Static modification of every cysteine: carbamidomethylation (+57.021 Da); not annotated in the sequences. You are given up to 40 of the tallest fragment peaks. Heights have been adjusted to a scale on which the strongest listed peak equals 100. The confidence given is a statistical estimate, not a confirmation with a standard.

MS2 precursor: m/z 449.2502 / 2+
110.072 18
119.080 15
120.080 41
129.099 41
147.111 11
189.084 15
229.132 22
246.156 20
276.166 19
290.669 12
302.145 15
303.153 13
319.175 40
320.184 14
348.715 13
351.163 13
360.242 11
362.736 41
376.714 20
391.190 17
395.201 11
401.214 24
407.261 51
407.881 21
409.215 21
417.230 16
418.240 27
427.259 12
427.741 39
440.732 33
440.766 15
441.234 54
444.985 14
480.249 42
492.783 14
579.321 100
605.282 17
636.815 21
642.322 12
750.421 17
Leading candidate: FK[Carbamyl]VASFR
How sure: 80%
Competing matches: [Carbamyl]-FKVASFR (prob. 5%)
The site of the modification is ambiguous.
Protein match: Phosphatidylethanolamine-binding protein 1 (PEBP1, P30086) | Location: 149-155 | Species: Homo sapiens | Measured neutral mass: 896.486 Da
Ion assignments (best match): 409.215 -> y3, 480.249 -> y4, 579.321 -> y5, 750.421 -> y6, 319.175 -> b2, 418.240 -> b3, 302.145 -> b2-NH3, 401.214 -> b3-NH3, 440.732 -> parent-NH3++, 120.080 -> imm F

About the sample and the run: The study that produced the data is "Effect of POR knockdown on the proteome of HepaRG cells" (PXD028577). The sample under study is from Homo sapiens. The sample: strain: HepaRG; material: differentiated HepaRG cells; genotype: vector control. The proteins had been digested by trypsin. Instrument for these spectra: 6550 iFunnel Q-TOF LC/MS.